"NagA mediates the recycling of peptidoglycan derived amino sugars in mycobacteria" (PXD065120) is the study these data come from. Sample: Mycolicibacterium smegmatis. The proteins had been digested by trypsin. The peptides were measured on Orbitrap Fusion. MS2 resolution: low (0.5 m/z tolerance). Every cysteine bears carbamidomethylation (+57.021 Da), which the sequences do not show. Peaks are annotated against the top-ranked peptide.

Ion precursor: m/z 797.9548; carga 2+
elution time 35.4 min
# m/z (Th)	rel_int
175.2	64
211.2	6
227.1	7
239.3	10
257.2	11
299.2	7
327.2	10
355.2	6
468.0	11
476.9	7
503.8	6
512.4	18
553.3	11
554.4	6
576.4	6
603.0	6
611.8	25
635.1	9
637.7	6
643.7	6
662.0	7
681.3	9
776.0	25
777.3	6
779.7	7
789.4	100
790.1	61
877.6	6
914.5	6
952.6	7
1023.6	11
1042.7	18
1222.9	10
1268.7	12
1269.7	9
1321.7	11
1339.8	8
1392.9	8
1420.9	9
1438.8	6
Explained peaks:
y1 +R: 175.2
y9: 914.5
y10 +Q: 1042.7
y12 +PE: 1268.7
y12++: 635.1
y13 +A: 1339.8
y14 +V: 1438.8
b3 +RVA: 327.2
b5 +PE: 553.3
b6 +Q: 681.3
b9 +LTG: 952.6
b9++: 476.9
b10 +A: 1023.6
b10++: 512.4
b11++ +Q: 576.4
b12 +A: 1222.9
b12++: 611.8
b13 +V: 1321.7
b14 +V: 1420.9
y2-NH3: 257.2
y3-H2O: 355.2
b2-NH3: 239.3
b7-NH3: 777.3
b8-H2O: 877.6
b9-H2O++: 468.0
a3: 299.2
a14: 1392.9
precursor-H2O++: 789.4
y12 isotope: 1269.7
Sequence: RVAPEQLTGAQAVVR [confident]
Elemental formula: C68H119N23O21; Theoretical neutral mass: 1593.8951 Da; Matched intensity: 75%; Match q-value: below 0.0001; Neutral mass: 1593.895 Da; Order not fixed by the main ion series: P4-E5, L7-G9